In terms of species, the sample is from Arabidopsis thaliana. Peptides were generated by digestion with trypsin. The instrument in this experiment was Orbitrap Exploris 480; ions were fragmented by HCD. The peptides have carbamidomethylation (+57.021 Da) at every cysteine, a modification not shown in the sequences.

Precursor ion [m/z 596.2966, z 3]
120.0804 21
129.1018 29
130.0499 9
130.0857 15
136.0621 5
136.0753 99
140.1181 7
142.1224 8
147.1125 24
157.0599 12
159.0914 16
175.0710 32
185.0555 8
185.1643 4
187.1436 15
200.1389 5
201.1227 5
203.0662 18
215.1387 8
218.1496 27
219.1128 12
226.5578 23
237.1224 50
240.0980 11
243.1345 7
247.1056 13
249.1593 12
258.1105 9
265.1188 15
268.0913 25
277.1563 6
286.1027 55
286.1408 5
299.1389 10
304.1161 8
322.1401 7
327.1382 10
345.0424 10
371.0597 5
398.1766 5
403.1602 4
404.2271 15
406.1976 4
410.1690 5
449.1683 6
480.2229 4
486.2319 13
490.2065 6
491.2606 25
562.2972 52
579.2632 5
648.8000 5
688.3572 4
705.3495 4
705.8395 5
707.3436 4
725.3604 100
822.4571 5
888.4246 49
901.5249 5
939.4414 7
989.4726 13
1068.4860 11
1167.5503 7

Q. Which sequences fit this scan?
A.
- ITYLEVEYEKDGEAK: 99%

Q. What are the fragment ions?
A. y1-H2O = 129.1018 | y1-NH3 = 130.0857 | Imm-Y = 136.0753 | y1 = 147.1125 | a2 = 187.1436 | y2-H2O = 200.1389 | y2-NH3 = 201.1227 | b2 = 215.1387 | y2 = 218.1496 | int. GEA-H2O = 240.0980 | int. GEA = 258.1105 | int. YLE = 406.1976 | y11++ = 648.8000 | y8 = 939.4414 | y9 = 1068.4860 | y10 = 1167.5503

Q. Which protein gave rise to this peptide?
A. Jacalin-related lectin 22 (JAL22, O80950), residues 194 to 208; it is shared, with other genes numbering 4.

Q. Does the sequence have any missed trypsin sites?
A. Uncut after K10; total 1.